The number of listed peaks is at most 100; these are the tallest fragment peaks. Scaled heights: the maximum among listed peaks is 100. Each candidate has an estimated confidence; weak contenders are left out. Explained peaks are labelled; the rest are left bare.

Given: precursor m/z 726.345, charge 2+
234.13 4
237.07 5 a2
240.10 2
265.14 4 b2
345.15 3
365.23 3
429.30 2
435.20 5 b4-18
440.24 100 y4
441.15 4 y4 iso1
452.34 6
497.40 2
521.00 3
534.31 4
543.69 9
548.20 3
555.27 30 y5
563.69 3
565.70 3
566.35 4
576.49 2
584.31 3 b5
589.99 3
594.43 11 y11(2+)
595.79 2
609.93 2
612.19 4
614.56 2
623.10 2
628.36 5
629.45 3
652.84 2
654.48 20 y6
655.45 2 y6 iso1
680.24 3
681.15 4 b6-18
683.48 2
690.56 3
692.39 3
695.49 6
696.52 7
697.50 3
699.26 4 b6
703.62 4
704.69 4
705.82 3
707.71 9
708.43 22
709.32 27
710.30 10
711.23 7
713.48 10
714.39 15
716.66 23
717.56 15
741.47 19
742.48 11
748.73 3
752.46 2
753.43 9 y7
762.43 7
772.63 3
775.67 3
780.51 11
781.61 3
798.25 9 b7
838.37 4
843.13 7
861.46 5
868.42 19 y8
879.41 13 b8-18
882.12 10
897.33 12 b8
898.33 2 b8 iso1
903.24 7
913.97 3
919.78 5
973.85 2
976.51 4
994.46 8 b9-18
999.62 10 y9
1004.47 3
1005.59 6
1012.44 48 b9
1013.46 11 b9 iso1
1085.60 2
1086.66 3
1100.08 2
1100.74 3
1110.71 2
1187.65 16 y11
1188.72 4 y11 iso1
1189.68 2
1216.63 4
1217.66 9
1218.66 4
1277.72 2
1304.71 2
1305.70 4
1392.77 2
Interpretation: TYSTMDVVDPPAR
Confidence: 99%
Chemical formula: C62H98N16O22S
Theoretical neutral mass: 1450.6762 Da
Matched intensity: 46%
Backbone bonds with an ion: 7 of 12
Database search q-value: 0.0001
Source protein: Uncharacterized protein (Tb08.28L1.320, Q57YY3)
Location: 71-83
Species: Trypanosoma brucei
Neutral mass: 1450.675 Da

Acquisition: Species of origin: Trypanosoma brucei brucei TREU927. Sample conditions: strain: TREU927; material: affinity-purified mitoribosomal small subunit assembly intermediate. Proteins were cut into peptides with trypsin. Instrument | LTQ Orbitrap Elite. The fragment scans are low resolution (about ±0.5 m/z).